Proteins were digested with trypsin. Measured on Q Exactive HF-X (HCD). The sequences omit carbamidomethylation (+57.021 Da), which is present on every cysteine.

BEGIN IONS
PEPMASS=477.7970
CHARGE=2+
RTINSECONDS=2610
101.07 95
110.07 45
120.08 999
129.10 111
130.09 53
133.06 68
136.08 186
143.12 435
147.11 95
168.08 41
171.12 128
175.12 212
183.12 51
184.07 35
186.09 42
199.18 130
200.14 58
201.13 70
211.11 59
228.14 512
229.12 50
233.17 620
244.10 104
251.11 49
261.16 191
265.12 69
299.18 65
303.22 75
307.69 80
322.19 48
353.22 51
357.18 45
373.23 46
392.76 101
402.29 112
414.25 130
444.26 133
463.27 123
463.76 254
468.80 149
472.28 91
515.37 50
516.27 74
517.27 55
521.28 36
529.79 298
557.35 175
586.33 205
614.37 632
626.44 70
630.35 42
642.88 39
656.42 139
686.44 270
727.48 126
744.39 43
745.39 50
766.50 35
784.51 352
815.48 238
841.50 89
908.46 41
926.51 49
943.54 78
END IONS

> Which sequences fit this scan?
{"INIPQTLR": "90%"}

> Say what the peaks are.
- Imm-Q, 101.07
- y1+, 175.12
- a2+, 200.14
- b2-NH3+, 211.11
- b2+, 228.14
- y5-NH3++, 299.18
- y5++, 307.69
- p-H2O++, 468.80
- y5+, 614.37
- y7+, 841.50
Further peaks fit a co-eluting peptide: FLIDQEGNIVKR, 3+, precursor 477.94. Ions: b2+ 261.16, y2+ 303.22, y3+ 402.29, y4+ 515.37, y6+ 686.44, y7+ 815.48, y8+ 943.54